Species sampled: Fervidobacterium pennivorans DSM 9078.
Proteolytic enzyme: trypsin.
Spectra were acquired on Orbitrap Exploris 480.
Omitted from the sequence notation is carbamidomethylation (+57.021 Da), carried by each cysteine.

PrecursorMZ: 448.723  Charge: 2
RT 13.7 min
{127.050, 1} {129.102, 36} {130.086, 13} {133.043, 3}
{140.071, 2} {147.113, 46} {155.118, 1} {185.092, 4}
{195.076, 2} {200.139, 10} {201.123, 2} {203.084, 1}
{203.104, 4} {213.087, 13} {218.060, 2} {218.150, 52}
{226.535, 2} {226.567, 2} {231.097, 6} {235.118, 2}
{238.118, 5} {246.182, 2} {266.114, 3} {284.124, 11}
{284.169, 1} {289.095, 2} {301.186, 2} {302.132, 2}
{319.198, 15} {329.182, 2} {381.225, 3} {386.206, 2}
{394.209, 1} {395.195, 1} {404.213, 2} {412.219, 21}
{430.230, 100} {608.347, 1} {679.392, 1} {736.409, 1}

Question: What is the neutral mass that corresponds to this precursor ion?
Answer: 895.431 Da, the result of (m/z minus 1.00728) times 2.

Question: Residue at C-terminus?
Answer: K = lysine.

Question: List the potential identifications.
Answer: CGALNPHK - confident

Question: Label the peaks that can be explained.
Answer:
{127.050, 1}[none] {129.102, 36}[y1-H2O] {130.086, 13}[y1-NH3] {133.043, 3}[a1]
{140.071, 2}[none] {147.113, 46}[y1] {155.118, 1}[none] {185.092, 4}[none]
{195.076, 2}[none] {200.139, 10}[none] {201.123, 2}[none] {203.084, 1}[none]
{203.104, 4}[none] {213.087, 13}[none] {218.060, 2}[b2] {218.150, 52}[none]
{226.535, 2}[none] {226.567, 2}[none] {231.097, 6}[none] {235.118, 2}[none]
{238.118, 5}[none] {246.182, 2}[none] {266.114, 3}[none] {284.124, 11}[none]
{284.169, 1}[y2] {289.095, 2}[b3] {301.186, 2}[none] {302.132, 2}[none]
{319.198, 15}[none] {329.182, 2}[none] {381.225, 3}[y3] {386.206, 2}[none]
{394.209, 1}[none] {395.195, 1}[none] {404.213, 2}[none] {412.219, 21}[none]
{430.230, 100}[none] {608.347, 1}[y5] {679.392, 1}[y6] {736.409, 1}[y7]

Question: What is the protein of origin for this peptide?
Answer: Cation diffusion facilitator family transporter (Ferpe_0242, H9UA48), residues 229 to 236.

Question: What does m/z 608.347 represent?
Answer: Peak at m/z 608.347, assigned y5: the last 5 residues (LNPHK), charge 1+.